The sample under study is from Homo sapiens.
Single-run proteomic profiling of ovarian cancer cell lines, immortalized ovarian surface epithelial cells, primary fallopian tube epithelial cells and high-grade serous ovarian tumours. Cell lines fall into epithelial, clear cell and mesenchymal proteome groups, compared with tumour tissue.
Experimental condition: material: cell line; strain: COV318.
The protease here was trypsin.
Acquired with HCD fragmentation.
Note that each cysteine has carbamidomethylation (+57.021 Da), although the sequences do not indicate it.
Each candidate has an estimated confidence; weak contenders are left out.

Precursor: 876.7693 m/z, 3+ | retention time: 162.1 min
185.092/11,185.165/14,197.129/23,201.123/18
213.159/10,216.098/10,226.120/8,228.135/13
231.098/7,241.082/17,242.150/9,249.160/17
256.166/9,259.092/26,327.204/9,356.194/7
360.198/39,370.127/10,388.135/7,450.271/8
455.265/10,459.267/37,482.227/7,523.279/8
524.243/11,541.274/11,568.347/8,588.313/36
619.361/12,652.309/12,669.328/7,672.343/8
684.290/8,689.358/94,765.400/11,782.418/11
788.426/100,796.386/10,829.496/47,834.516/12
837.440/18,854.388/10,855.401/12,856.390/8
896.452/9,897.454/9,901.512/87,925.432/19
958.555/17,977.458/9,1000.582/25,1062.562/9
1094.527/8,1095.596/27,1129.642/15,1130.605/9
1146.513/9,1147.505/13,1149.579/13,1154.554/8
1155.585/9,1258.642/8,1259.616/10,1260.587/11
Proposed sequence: GALNGQGALNSQEEEEVIVTEVGQR picked at isotope +1 (confidence 0.80); or GALNGQGALN[Deamidated]SQEEEEVIVTEVGQR (confidence 0.05); or GALNGQGALNSQ[Deamidated]EEEEVIVTEVGQR (confidence 0.05)
Protein: A-kinase anchor protein 12 (AKAP12, Q02952)
Peak assignments (first sequence): 185.165 internal VI-CO, 201.123 internal VT, 213.159 internal VI, 216.098 internal SQ, 228.135 internal LN, 231.098 internal TE, 241.082 internal EE-H2O, 242.150 b3, 259.092 internal EE, 356.194 b4, 360.198 y3, 370.127 internal EEE-H2O, 388.135 internal EEE, 459.267 y4, 524.243 b6-NH3, 541.274 b6, 588.313 y5, 652.309 b8-NH3, 669.328 b8, 689.358 y6, 765.400 b9-NH3, 782.418 b9, 788.426 y7, 896.452 b10, 897.454 b10 iso1, 901.512 y8, 1000.582 y9, 1094.527 b12-NH3
Another precursor seems to contribute: STVEELHEPIPSLFR (2+, m/z 877.46): 619.361 y5, 796.386 b7, 829.496 y7, 925.432 b8, 1095.596 y9